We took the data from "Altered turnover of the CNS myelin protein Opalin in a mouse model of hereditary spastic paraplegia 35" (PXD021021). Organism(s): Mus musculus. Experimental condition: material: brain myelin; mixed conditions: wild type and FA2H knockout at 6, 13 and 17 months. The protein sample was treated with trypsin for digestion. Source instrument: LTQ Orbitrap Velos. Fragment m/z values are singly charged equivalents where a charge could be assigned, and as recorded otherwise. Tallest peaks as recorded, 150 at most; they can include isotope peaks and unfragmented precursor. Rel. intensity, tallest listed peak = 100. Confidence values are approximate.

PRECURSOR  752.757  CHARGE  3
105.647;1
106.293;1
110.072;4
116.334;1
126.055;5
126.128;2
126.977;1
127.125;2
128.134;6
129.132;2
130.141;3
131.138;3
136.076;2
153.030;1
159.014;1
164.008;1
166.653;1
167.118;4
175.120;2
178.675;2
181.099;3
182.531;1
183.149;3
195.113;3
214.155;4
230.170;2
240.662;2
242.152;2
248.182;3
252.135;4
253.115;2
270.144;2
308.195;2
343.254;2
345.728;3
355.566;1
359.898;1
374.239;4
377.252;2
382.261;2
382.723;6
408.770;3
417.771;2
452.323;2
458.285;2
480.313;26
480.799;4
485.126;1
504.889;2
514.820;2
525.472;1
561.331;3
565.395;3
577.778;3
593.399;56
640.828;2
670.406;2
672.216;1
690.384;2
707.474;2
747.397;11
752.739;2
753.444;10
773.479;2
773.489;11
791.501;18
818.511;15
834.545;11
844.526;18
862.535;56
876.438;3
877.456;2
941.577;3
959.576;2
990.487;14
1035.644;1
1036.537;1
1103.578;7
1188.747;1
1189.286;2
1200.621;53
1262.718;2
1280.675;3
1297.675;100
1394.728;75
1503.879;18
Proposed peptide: [TMT6plex]-LHLPTAPPPLNEGESLVSR, probability 99%
Mods: a TMT 6/10/11-plex tag on the N-terminus; Share of listed intensity explained: 79%; Bond coverage: 15 of 18; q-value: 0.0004; Protein match: Isoform 2 of Ankyrin-2 (Ank2, Q8C8R3-2); Protein's organism: Mus musculus; Measured neutral mass: 2255.249 Da; Order taken from the database: S15-S18
Assignments:
175.120 → y1
561.331 → y5
690.384 → y6
747.397 → y7
876.438 → y8
990.487 → y9
1103.578 → y10
1200.621 → y11
1297.675 → y12
1394.728 → y13
343.254 → b1
480.313 → b2
240.662 → b2^2
593.399 → b3
345.728 → b4^2
791.501 → b5
862.535 → b6
959.576 → b7
640.828 → y12-NH3^2
773.489 → b5-H2O
844.526 → b6-H2O
941.577 → b7-H2O
452.323 → a2
565.395 → a3
834.545 → a6
167.118 → int PP-CO
195.113 → int PP
252.135 → int PTA-H2O
270.144 → int PTA
308.195 → int PPL
110.072 → Imm-H
230.170 → cleaved tag
126.128 → reporter
127.125 → reporter
128.134 → reporter
129.132 → reporter
130.141 → reporter
131.138 → reporter